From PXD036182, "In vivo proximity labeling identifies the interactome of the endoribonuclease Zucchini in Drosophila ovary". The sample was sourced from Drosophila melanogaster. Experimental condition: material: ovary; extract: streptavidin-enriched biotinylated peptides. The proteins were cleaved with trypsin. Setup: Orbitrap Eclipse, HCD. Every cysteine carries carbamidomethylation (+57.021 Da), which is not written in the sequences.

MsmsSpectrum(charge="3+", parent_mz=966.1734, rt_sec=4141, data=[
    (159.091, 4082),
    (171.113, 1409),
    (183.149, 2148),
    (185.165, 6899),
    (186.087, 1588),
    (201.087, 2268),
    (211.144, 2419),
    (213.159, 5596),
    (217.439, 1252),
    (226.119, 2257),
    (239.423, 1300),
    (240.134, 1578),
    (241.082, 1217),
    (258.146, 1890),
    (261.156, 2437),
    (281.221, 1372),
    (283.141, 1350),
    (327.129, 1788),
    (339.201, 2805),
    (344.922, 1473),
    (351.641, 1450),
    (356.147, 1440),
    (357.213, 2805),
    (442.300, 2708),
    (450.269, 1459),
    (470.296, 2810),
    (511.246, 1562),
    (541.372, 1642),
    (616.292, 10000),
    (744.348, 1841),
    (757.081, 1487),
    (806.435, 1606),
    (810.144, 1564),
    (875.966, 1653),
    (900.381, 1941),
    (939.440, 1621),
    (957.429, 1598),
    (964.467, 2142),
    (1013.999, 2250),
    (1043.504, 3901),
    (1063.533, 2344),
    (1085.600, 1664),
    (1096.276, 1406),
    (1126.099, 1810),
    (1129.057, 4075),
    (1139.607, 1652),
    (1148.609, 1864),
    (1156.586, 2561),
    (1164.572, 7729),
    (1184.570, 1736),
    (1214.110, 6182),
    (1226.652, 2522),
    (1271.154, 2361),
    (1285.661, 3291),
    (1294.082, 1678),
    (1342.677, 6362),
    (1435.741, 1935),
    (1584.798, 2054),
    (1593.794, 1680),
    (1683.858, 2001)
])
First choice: LVGSLVAMVVSDRVADQLGLEQPEENK - 99%
Calculated monoisotopic mass: 2895.5012 Da
Bond coverage: 13 of 26
Source protein: LD43650p (Mtch, Q9V3Y4)
Location: 91-117
Precursor neutral mass: 2895.498 Da
Annotation:
616.29 y5
1164.57 y21²⁺
185.17 a2
1342.68 y25²⁺
1214.11 y22²⁺
213.16 b2
1129.06 y20²⁺
1043.50 y9
470.30 b5
339.20 b4-H2O
357.21 b4
442.30 a5
1156.59 y10
261.16 y2
1063.53 y19²⁺
226.12 internal-QP
1014.00 y18²⁺
964.47 y17²⁺
258.15 internal-GSL
744.35 y6
240.13 internal-GSL-H2O
356.15 internal-PEE
171.11 internal-VA